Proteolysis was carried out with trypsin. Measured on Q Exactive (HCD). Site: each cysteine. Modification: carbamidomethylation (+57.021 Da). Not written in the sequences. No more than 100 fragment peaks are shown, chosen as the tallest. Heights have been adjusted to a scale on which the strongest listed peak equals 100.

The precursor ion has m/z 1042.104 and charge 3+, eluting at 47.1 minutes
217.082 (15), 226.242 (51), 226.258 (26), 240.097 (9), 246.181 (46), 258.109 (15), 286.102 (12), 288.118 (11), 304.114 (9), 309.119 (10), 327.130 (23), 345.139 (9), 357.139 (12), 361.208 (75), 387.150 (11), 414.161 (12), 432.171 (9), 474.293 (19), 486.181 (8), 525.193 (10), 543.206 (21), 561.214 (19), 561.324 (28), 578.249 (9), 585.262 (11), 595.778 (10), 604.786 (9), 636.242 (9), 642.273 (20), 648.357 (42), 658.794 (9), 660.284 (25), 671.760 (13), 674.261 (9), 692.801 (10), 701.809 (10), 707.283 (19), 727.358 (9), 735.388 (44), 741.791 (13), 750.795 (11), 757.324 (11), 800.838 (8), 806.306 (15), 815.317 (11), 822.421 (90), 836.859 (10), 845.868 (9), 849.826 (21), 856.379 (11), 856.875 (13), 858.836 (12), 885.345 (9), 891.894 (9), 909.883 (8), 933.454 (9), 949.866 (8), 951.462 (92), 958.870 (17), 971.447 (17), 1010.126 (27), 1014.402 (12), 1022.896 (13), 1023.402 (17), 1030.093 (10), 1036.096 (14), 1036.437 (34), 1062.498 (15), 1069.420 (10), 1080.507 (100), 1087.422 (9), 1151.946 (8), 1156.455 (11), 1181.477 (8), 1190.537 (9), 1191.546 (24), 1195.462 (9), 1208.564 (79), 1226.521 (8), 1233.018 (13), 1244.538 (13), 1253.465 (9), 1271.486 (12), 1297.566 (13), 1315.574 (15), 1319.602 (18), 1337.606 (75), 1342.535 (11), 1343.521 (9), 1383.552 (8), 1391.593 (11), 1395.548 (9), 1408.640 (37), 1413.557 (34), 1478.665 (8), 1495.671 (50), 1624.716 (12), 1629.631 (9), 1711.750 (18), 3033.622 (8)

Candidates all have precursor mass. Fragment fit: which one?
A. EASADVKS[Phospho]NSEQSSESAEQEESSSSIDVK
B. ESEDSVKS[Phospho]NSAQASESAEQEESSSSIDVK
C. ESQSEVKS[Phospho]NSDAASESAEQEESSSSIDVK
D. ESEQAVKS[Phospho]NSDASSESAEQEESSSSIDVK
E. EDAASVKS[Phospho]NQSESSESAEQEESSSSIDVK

ESQSEVKS[Phospho]NSDAASESAEQEESSSSIDVK, candidate C. A count of matched b and y ions gives 31 for A, 32 for B, 40 for C, 30 for D and 29 for E.

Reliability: almost certain
Peak annotations: 1080.507 y10, 951.462 y9, 822.421 y8, 1208.564 y11, 361.208 y3, 1337.606 y12, 1495.671 y14, 246.181 y2, 735.388 y7, 648.357 y6, 1408.640 y13, 1036.437 prec-NH3^3+, 1413.557 b13, 561.324 y5, 660.284 b6, 1191.546 y11-NH3, 327.130 b3-H2O, 849.826 b16-H2O^2+, 543.206 b5-H2O, 642.273 b6-H2O, 474.293 y4, 561.214 b5, 707.283 b13^2+, 1711.750 y16, 1319.602 y12-H2O, 971.447 b9-H3PO4, 958.870 b18^2+, 1023.402 b19^2+ iso1, 217.082 b2, 1062.498 y10-H2O, 1315.574 b13-H3PO4, 806.306 b15-H2O^2+, 258.109 int EQ, 1036.096 prec-H2O^3+, 741.791 b14-H2O^2+, 1233.018 y23^2+, 671.760 b12^2+, 1244.538 b12-H3PO4, 856.875 y16^2+ iso1, 1022.896 b19^2+, 1624.716 y15, 1271.486 b11, 286.102 int SES-H2O, 414.161 b4-H2O, 858.836 b16^2+, 815.317 b15^2+, 288.118 int ASE, 856.379 y16^2+, 750.795 b14^2+, 387.150 int EQE, 1156.455 b10, 595.778 y11-H2O^2+, 1069.420 b9, 701.809 b14-H3PO4^2+, 891.894 y17^2+, 240.097 int EQ-H2O, 1087.422 b20^2+, 885.345 b17-H2O^2+, 1195.462 b22^2+, 345.139 b3, 933.454 y9-H2O, 636.242 b11^2+, 304.114 int SES, 1253.465 b11-H2O, 1395.548 b13-H2O, 604.786 y11^2+, 432.171 b4, 1629.631 b15, 949.866 b18-H2O^2+, 1151.946 b21^2+, 909.883 b18-H3PO4^2+